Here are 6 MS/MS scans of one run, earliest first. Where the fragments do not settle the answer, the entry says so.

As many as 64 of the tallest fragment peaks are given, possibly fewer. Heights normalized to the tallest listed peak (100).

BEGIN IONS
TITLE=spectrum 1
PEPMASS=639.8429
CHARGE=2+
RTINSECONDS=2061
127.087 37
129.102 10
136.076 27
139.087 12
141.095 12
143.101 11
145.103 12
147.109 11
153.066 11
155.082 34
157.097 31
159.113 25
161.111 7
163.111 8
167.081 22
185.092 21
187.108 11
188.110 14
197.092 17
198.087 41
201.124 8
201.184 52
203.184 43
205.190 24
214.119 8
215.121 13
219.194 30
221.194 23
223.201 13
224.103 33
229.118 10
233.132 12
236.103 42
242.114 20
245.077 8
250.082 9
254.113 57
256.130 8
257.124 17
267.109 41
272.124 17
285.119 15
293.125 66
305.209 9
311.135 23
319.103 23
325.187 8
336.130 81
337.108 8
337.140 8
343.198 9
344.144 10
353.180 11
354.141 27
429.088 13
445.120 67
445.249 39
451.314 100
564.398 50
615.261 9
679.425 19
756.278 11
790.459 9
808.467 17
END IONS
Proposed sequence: no confident match
Precursor neutral mass: 1277.671 Da

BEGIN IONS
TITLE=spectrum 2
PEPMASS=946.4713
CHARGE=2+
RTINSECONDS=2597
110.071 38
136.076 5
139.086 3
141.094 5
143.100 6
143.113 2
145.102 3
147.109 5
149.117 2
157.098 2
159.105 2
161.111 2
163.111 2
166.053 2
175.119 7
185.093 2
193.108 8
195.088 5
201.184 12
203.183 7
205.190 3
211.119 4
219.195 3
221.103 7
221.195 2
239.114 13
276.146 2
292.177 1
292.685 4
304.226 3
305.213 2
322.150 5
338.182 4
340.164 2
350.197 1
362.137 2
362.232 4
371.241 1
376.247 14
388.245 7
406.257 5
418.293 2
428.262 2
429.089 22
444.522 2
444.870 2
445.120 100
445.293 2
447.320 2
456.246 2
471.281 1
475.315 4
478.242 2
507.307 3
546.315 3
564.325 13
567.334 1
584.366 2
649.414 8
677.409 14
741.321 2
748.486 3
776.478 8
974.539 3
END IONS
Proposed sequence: unassigned
Precursor neutral mass: 1890.928 Da

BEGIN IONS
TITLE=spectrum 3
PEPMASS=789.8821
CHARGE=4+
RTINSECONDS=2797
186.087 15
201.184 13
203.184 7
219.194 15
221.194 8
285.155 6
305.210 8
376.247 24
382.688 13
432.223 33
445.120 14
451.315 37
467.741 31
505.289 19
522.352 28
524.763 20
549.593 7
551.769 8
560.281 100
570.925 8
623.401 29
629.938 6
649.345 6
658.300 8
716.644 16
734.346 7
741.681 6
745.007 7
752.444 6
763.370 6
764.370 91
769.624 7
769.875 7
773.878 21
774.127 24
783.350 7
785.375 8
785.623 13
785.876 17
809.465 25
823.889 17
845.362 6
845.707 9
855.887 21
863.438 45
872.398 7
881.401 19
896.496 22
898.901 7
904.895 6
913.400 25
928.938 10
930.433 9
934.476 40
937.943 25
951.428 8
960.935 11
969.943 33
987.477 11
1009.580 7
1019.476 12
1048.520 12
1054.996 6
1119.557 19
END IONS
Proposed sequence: none found
Precursor neutral mass: 3155.499 Da

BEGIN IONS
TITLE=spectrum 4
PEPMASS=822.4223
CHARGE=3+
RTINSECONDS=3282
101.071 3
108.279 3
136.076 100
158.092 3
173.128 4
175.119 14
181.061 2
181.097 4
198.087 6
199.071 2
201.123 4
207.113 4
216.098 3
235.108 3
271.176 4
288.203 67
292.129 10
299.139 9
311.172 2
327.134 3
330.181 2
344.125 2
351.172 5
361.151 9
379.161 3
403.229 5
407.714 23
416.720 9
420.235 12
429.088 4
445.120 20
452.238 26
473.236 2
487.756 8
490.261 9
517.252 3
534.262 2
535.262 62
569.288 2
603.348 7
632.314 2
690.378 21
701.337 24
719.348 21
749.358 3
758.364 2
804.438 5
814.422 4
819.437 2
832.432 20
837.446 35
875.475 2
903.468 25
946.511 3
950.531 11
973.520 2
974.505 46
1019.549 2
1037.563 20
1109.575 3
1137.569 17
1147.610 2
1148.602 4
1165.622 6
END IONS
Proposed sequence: (itraq8)-DDPSLAAYYQSLFSLSDLR
Match confidence: near certain, 99%
Explained intensity: 83%
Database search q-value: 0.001
Precursor neutral mass: 2464.245 Da
Fragment ions:
immonium Q 101.07
immonium Y 136.08
y1-NH3 158.09
int. SL-CO 173.13
y1 175.12
int. QS-H2O 198.09
int. SL 201.12
int. AY-CO 207.11
int. QS 216.10
int. AY 235.11
y2-NH3 271.18
y2 288.20
int. YQ 292.13
int. YY-CO 299.14
int. YY 327.13
int. YQS-H2O 361.15
int. YQS 379.16
y3 403.23
b1 420.24
y4-NH3 473.24
y4 490.26
b2-H2O 517.25
b2 535.26
y5 603.35
b3 632.31
y6 690.38
b4-H2O 701.34
b4 719.35
a5 804.44
b5-H2O 814.42
y7-H2O 819.44
b5 832.43
y7 837.45
a6 875.48
b6 903.47
a7 946.51
y8 950.53
b7 974.51
y9-H2O 1019.55
y9 1037.56
a8 1109.58
b8 1137.57
y10-H2O 1147.61
y10-NH3 1148.60
y10 1165.62

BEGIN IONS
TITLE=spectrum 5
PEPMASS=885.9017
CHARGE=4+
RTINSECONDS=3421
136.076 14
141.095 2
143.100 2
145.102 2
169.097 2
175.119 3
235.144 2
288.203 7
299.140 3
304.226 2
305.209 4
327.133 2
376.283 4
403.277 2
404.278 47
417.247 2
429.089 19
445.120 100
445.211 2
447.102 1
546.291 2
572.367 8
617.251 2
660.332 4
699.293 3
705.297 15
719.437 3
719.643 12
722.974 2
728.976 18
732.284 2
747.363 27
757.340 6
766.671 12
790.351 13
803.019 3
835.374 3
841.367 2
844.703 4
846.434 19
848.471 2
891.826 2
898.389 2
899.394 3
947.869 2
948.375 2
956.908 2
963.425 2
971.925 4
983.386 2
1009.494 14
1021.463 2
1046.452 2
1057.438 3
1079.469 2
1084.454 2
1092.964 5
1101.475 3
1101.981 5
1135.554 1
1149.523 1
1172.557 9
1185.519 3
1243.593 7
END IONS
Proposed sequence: unknown
Precursor neutral mass: 3539.578 Da

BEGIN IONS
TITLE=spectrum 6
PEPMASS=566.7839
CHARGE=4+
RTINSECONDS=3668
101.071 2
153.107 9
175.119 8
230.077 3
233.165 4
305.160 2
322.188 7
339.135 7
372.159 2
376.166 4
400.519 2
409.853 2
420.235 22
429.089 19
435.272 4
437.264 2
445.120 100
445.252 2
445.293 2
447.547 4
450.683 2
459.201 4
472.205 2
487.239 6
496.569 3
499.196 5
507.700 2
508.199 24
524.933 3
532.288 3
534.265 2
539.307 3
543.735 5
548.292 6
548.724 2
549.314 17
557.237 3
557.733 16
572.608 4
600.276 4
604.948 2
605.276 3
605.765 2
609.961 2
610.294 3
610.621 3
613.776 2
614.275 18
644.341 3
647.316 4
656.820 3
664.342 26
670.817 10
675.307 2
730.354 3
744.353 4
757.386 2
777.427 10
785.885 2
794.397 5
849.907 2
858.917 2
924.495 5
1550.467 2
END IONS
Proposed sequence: no confident match
Precursor neutral mass: 2263.106 Da

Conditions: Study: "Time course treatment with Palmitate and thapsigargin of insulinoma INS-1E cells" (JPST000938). Sample species: Rattus rattus. Conditions of this sample: material: INS-1E insulinoma cells; strain: INS-1E. Digest: trypsin. Fragmentation by HCD; spectra measured on LTQ Orbitrap Velos.